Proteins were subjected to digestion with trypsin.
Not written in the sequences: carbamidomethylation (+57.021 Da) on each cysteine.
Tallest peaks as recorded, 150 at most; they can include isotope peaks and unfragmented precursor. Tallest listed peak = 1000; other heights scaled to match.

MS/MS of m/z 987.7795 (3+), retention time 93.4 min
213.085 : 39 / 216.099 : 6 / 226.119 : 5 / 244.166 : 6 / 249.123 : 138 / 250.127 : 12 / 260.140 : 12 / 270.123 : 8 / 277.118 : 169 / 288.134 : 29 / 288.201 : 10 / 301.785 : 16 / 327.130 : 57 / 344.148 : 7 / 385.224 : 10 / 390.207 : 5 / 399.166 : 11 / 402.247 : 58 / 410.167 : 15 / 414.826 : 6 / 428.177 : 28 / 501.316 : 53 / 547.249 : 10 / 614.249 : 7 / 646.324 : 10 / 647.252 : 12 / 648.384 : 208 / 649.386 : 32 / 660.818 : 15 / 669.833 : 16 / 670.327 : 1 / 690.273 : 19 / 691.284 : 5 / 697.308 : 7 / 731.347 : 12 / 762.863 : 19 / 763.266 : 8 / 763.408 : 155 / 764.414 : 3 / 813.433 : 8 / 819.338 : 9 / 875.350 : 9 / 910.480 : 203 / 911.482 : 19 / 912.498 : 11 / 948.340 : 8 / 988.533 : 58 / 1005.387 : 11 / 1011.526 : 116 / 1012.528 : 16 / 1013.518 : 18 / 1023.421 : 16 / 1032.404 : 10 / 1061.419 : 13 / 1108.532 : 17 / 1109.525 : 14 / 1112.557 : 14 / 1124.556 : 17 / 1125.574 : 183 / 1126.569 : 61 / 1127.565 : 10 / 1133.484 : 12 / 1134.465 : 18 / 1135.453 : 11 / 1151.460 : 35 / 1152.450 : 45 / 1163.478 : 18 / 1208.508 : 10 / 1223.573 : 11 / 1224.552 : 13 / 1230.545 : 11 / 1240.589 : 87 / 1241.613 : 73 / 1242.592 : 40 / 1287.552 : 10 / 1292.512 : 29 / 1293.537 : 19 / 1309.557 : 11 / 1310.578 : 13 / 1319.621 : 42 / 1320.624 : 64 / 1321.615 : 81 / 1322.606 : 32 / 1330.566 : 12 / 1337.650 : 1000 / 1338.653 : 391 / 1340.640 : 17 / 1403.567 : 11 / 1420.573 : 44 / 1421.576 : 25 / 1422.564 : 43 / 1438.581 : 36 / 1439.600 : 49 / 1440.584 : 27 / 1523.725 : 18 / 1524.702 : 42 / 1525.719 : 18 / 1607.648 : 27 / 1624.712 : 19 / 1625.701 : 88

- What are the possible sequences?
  {"FELDDCNKEWTWPDNTFDFVNLR": "firm"}

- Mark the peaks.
  288.20 y2 +LR, 402.25 y3 +N, 501.32 y4 +V, 648.38 y5 +F, 763.41 y6 +D, 910.48 y7 +F, 1011.53 y8 +T, 1125.57 y9 +N, 1240.59 y10 +D, 1337.65 y11 +P, 1523.73 y12 +W, 277.12 b2 +FE, 390.21 b3 +L, 1151.46 b9, 1438.58 b11 +WT, 385.22 y3-NH3, 1108.53 y9-NH3, 1223.57 y10-NH3, 1319.62 y11-H2O, 1320.62 y11-NH3, 660.82 y11-NH3^2, 1005.39 b8-NH3, 1420.57 b11-H2O, 1607.65 b12-NH3, 249.12 a2, 213.09 int(PD), 216.10 int(NT), 260.14 int(WT-CO), 270.12 int(WT-H2O), 288.13 int(WT), 327.13 int(PDN), 344.15 int(LDD), 399.17 int(WPD), 428.18 int(PDNT), 690.27 int(PDNTFD), 250.13 a2+i, 649.39 y5+i, 764.41 y6+i, 911.48 y7+i, 1012.53 y8+i, 1126.57 y9+i, 1127.57 y9+2i, 1338.65 y11+i, 1421.58 b11-H2O+i

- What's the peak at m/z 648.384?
  The peak at m/z 648.384 is assigned to y5, which represents the last 5 residues (FVNLR), charge 1+.